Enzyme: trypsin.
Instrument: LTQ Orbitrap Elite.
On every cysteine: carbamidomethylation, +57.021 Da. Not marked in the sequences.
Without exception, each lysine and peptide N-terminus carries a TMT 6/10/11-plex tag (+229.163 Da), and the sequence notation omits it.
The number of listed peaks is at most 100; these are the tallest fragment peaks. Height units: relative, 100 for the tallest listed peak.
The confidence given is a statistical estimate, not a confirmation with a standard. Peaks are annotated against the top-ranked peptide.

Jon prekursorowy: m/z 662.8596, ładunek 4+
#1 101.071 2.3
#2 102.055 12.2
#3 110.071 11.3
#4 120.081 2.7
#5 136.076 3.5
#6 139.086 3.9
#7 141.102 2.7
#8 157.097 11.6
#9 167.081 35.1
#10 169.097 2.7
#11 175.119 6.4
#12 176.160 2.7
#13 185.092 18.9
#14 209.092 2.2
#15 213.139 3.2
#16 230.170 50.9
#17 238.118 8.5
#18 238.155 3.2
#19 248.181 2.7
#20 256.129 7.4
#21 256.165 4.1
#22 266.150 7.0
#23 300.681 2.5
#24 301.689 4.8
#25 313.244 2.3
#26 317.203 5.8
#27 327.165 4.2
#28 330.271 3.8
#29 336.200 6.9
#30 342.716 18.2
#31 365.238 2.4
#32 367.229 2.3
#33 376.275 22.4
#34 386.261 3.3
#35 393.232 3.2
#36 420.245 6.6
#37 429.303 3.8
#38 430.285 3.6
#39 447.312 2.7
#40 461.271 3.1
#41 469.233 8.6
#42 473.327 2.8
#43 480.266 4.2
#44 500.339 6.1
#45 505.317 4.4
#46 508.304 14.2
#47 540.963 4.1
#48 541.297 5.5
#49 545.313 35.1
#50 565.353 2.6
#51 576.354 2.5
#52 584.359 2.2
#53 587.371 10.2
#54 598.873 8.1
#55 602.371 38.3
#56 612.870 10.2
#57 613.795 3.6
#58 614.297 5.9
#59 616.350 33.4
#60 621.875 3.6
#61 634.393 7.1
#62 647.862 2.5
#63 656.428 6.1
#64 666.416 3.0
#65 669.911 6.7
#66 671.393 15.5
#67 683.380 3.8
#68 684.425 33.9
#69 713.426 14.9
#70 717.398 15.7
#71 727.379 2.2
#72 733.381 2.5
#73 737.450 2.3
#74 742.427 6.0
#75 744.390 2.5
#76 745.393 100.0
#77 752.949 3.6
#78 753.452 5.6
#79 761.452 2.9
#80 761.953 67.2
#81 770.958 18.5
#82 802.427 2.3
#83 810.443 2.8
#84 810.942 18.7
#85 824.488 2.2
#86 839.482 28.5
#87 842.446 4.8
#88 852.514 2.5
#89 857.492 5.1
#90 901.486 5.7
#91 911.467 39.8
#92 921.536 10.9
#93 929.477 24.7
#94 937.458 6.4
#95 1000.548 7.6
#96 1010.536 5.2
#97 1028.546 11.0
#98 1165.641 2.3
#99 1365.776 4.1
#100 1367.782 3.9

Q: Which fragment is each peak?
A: 376.275 (y1+), 505.317 (y2+), 602.371 (y3+), 301.689 (y3++), 937.458 (y6+), 469.233 (y6++), 647.862 (y7++), 683.380 (y8++), 810.942 (y11++), 540.963 (y11+++), 317.203 (b1+), 430.285 (b2+), 545.313 (b3+), 616.350 (b4+), 745.393 (b5+), 842.446 (b6+), 929.477 (b7+), 1028.546 (b8+), 584.359 (y3-H2O+), 671.393 (y4-H3PO4+), 336.200 (y4-H3PO4++), 742.427 (y5-H3PO4+), 839.482 (y6-H3PO4+), 420.245 (y6-H3PO4++), 598.873 (y7-H3PO4++), 634.393 (y8-H3PO4++), 669.911 (y9-H3PO4++), 713.426 (y10-H3PO4++), 761.953 (y11-H3PO4++), 802.427 (y11-NH3++), 727.379 (b5-H2O+), 911.467 (b7-H2O+), 1010.536 (b8-H2O+), 717.398 (a5+), 901.486 (a7+), 1000.548 (a8+), 141.102 (internal-PA-CO), 157.097 (internal-PS-CO), 167.081 (internal-PS-H2O), 169.097 (internal-PA), 185.092 (internal-PS), 238.118 (internal-PSA-H2O), 256.129 (internal-PSA), 327.165 (internal-PSAA), 429.303 (internal-AK), 500.339 (internal-AAK), 587.371 (internal-SAAK), 684.425 (internal-PSAAK), 102.055 (immonium E), 230.170 (cleaved tag), 541.297 (y11+++ isotope)

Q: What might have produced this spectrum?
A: SLDAEPSVPSAAKPAS[+79.9663]PEK
Confidence in the match: 99%

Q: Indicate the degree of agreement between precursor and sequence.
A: The theoretical m/z is 662.8592, which gives an error of +0.5 ppm.

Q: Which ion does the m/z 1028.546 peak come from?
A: The peak at m/z 1028.546 belongs to b8+, i.e. the first 8 residues (SLDAEPSV), charge 1+.

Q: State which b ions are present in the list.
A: b1, b2, b3, b4, b5, b6, b7 and b8.

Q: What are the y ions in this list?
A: y1, y2, y3, y6, y7, y8 and y11.